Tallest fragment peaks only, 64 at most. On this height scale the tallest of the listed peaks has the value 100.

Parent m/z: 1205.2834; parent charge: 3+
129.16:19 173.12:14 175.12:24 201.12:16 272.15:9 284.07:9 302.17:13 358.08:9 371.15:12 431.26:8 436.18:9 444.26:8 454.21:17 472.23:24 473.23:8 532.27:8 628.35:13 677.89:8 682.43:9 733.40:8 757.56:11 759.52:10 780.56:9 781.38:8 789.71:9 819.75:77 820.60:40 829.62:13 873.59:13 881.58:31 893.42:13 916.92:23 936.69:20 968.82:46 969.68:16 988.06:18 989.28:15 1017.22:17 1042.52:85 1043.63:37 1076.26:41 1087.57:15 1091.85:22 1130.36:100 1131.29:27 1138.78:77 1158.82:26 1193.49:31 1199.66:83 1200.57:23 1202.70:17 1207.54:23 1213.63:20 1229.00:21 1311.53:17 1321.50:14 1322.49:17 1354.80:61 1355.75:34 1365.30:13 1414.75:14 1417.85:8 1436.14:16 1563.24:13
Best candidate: SITSTPLSGKESVFFAEAPFKAEISSIQENKDR, 0.90
PTMs: none | Chemical formula: C160H253N41O54 | Theoretical neutral mass: 3612.8312 Da | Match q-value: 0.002 | Protein: Ankycorbin (Rai14, Q9EP71)
Matched peaks:
173.12,a2
175.12,y1
201.12,b2
272.15,y2-18
284.07,b3-18
302.17,b3
371.15,b4-18
472.23,b5-18
473.23,b5-18 isotope
532.27,y4
682.43,b7-18
759.52,y13^2 or a8
881.58,y23^3 or y15^2
916.92,y16^2
1017.22,y18^2
1042.52,y28^3
1076.26,y29^3 or y9
1138.78,y31^3
1199.66,precursor-18^3
1321.50,y23^2
1417.85,b14-17
1563.24,y28^2

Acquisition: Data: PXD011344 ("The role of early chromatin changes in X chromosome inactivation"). The biological source of the sample is Mus musculus. Sample conditions: strain: TX1072 female embryonic stem cell line or derived clone; material: embryonic stem cell nuclear extract; extract: anti-FLAG immunoprecipitation, on-bead digest. Proteolytic enzyme: trypsin. Fragmentation by HCD; spectra measured on Orbitrap Fusion. Fragment masses are of low resolution, good to about 0.5 m/z.